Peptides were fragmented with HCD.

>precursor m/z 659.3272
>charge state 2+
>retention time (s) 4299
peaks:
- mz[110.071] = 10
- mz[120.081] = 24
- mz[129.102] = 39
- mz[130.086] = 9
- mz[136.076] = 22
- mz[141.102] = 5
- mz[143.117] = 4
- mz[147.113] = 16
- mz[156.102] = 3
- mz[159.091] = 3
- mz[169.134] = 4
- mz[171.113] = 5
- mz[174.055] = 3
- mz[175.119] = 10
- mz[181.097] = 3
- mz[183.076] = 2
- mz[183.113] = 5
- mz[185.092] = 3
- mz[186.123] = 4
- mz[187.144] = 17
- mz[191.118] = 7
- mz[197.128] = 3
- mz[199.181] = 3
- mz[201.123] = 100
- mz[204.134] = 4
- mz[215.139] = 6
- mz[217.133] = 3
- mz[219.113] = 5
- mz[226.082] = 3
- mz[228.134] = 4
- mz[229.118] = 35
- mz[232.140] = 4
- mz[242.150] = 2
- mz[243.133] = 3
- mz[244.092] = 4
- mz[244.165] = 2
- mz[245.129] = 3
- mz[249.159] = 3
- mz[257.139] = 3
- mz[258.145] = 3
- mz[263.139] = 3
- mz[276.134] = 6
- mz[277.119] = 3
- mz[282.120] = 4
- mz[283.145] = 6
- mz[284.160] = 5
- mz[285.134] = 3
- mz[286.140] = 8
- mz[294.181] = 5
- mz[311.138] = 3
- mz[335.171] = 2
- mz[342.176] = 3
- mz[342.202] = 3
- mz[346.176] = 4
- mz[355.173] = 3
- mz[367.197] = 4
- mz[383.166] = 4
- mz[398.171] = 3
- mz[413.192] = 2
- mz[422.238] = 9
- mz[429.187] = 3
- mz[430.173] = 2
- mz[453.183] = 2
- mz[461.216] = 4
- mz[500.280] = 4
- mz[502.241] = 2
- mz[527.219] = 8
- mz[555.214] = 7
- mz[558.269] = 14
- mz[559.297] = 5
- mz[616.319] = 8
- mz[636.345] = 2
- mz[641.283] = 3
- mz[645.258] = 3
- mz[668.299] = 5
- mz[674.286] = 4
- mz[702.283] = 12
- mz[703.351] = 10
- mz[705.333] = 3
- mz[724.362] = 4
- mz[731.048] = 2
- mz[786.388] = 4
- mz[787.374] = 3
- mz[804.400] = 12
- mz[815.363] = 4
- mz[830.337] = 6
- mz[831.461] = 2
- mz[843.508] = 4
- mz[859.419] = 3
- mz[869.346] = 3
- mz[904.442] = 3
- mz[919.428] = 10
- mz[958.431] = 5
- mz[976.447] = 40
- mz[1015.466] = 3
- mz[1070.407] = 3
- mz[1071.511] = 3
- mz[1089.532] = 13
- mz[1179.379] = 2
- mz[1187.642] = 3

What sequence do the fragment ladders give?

Taking the precursor at m/z 659.3272 with its charge of 2+, we get a neutral mass of 1316.640 Da.

y ladder, read from the C-terminal end, beginning with water plus a proton (19.018):
y1 147.113: +128.095 = K
y3 422.238: +275.125 = a gap that fits F + Q, or K + M(+15.99) (order open)
y4 559.297: +137.059 = H
y5 616.319: +57.022 = G
y6 703.351: +87.032 = S
y7 804.400: +101.049 = T
y8 919.428: +115.028 = D
y9 976.447: +57.019 = G
y10 1089.532: +113.085 = L/I
Last y ion to MH+: 228.12 = a gap that fits D + L/I, or E + V (order open)

b series, reading in from the N-terminus, initial value a proton (1.007):
b2 229.118: +228.111 = a gap that fits D + L/I, or E + V, or M + P (order open)
b3 342.202: +113.084 = L/I

So far the sequence reads {228.111}LGDTSGH{275.125}K, with masses in place of the unread parts. Mass does not tell L from I, so L stands for either.

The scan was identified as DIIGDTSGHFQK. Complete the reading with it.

Gap 228.111 -> DI (228.111)
Gap 275.125 -> FQ (275.127)
The peptide's calculated mass is 1316.636 Da.

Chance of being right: 99%
Fragment assignments: 110.071 H immonium, 120.081 F immonium, 129.102 y1-H2O, 130.086 y1-NH3, 143.117 int(IG-CO), 147.113 y1, 171.113 int(IG), 201.123 a2, 229.118 b2, 257.139 int(HF-CO), 258.145 y2-NH3, 276.134 int(FQ), 282.120 int(SGH), 285.134 int(HF), 286.140 int(IGD), 342.202 b3, 383.166 int(TSGH), 413.192 int(HFQ), 422.238 y3, 429.187 int(SGHF), 559.297 y4, 616.319 y5, 703.351 y6, 786.388 y7-H2O, 787.374 y7-NH3, 804.400 y7, 919.428 y8, 958.431 y9-H2O, 976.447 y9, 1071.511 y10-H2O, 1089.532 y10